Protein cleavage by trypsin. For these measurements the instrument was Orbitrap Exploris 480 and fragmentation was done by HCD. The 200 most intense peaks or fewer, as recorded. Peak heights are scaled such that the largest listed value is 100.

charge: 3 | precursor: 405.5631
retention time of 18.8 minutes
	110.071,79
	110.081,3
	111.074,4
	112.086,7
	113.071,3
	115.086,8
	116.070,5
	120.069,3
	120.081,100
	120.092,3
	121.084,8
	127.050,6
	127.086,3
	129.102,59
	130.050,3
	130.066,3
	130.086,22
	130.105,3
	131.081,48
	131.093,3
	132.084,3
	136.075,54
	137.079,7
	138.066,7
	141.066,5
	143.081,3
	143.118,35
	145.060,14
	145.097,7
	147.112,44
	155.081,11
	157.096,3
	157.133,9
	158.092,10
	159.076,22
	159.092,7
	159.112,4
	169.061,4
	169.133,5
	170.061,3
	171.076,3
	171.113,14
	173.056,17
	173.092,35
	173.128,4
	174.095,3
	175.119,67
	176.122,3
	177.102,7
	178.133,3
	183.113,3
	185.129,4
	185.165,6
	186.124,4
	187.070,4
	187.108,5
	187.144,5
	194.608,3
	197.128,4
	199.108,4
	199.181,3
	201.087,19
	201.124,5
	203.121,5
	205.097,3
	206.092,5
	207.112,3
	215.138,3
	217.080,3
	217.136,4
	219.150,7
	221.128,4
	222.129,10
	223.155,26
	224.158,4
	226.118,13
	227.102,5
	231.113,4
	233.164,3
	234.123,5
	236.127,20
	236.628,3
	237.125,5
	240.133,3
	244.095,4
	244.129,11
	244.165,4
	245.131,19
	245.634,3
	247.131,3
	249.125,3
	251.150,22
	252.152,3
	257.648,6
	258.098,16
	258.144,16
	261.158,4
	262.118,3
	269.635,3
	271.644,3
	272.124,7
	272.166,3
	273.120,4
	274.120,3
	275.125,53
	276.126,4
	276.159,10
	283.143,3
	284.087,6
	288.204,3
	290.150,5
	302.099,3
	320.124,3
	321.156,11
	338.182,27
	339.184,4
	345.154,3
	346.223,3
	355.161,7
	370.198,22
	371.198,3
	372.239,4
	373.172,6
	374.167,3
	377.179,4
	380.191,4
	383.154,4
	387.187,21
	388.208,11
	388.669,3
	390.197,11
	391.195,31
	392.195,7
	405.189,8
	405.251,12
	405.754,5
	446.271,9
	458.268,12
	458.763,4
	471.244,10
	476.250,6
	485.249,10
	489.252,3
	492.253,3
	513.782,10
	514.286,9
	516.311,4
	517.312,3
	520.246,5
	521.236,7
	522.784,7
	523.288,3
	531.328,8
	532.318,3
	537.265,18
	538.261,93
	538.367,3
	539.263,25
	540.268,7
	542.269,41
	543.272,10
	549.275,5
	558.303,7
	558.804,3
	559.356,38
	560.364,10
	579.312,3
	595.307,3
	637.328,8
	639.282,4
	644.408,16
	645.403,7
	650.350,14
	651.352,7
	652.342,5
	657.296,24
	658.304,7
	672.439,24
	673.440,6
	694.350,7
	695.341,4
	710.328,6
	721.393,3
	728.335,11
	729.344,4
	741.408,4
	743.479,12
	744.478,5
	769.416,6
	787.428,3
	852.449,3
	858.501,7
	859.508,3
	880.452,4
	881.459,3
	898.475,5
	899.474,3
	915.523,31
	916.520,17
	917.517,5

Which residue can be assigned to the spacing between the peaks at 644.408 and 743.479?
Observed 99.071, residue mass 99.068, matched to valine (V).

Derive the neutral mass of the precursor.
It comes to 1213.667 Da, via (m/z − 1.00728) × 3.

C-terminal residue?
K = lysine.

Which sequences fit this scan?
#1 VAEGDVIRVEK	almost certain, 99%

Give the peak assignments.
imm. R-NH3 at 112.086, y1-H2O at 129.102, y2-NH3 2+ at 130.066, y1-NH3 at 130.086, a2 at 143.118, y1 at 147.112, b2 at 171.113, y4-NH3 2+ at 257.648, y2-H2O at 258.144, y2 at 276.159, y6 2+ at 372.239, y8 2+ at 458.268, y9-H2O 2+ at 513.782, y9-H2O 2+ iso1 at 514.286, y9 2+ at 522.784, y9 2+ iso1 at 523.288, y4 at 531.328, y10 2+ at 558.303, y10 2+ iso1 at 558.804, y5 at 644.408, y6 at 743.479, y6 iso1 at 744.478, y7 at 858.501, y7 iso1 at 859.508, y8 at 915.523, y8 iso1 at 916.520, y8 iso2 at 917.517
Probably mixed in: HHITADGFYR (3+), giving y1 at 175.119, b2 at 275.125, y2 at 338.182, b3 at 388.208, y3 at 485.249, y4 at 542.269, y5 at 657.296, y6 at 728.335